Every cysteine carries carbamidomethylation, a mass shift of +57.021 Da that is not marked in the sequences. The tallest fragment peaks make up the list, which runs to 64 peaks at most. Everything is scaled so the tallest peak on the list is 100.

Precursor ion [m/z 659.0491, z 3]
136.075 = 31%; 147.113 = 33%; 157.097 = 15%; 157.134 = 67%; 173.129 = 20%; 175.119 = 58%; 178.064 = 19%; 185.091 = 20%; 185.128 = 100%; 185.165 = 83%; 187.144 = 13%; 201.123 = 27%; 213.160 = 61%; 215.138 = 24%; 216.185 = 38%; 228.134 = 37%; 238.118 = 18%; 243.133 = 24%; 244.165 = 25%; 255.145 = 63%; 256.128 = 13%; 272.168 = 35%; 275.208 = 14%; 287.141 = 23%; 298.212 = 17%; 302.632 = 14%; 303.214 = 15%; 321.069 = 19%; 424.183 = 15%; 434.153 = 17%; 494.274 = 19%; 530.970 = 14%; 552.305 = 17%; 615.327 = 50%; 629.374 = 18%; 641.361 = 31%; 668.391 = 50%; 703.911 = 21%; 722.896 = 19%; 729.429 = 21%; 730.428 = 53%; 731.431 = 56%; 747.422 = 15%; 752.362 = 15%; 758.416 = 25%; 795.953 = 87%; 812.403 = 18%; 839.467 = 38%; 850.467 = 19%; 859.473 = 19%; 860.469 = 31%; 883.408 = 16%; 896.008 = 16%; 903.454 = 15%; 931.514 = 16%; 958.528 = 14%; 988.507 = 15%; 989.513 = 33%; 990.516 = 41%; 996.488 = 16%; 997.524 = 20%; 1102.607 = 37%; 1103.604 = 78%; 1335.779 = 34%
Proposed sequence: IALSPSAPLKDQLSAAHKK (confidence 99%)
Modifications: none
Elemental formula: C88H151N25O26
Precursor error: -0.4 ppm
Explained intensity: 29%
Bond coverage: 10 of 18
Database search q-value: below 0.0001
Source protein: Beta-ureidopropionase (EmuJ_000482700, A0A068XZC7)
Protein positions: 76-94
Organism: Echinococcus multilocularis
Stretches of unproven order: P8-L13, S14-H17
Marked peaks:
147.113,y1
157.134,a2
185.128,b2
238.118,internal PSA-H2O
256.128,internal PSA
275.208,y2
298.212,b3
641.361,y6
668.391,y12^2+
703.911,y13^2+
747.422,y14^2+
795.953,y15^2+
839.467,y16^2+
896.008,y17^2+
931.514,y18^2+
1335.779,y12

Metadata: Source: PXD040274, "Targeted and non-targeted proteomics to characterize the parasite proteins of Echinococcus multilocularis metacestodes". Sample organism: Echinococcus multilocularis. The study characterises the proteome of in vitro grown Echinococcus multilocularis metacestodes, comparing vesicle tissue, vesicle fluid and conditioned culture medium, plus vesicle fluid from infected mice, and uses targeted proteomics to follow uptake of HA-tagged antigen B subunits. Sample conditions: material: metacestode vesicle tissue; method: nanoLC C18, Q Exactive, data-dependent label-free. The digesting enzyme was trypsin. Fragmentation = HCD.